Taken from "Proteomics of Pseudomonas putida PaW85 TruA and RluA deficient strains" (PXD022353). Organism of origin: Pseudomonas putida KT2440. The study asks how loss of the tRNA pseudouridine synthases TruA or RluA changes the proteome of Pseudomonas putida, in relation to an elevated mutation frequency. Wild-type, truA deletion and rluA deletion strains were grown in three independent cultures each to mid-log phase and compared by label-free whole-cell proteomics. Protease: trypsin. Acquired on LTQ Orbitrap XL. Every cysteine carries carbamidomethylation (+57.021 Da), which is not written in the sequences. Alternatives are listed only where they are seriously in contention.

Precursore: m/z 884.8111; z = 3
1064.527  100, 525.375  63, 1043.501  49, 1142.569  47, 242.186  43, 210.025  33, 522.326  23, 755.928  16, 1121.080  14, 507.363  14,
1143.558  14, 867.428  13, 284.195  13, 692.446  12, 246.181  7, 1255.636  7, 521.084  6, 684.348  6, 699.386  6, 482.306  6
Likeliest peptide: AVLKLPHVLECHLVSGDFDYLVK (prob. 0.90)
Modifications: only the fixed ones
Monoisotopic mass: 2651.4145 Da
Matched intensity: 77%
Cleavages seen: 7 of 22
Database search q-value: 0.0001
Source protein: Leucine-responsive regulatory protein (lrp, Q88CB0)
Residues: 95-117
Organism: Pseudomonas putida
Residues the ladder does not order: A1-L3, K4-L5, P6-H12, S15-D19, Y20-L21, V22-K23
Ions assigned:
242.186	internal LK
246.181	y2
284.195	b3
507.363	b5-H2O
522.326	y4
525.375	b5
699.386	b12^2
755.928	b13^2
1043.501	y9
1064.527	y18^2
1142.569	y10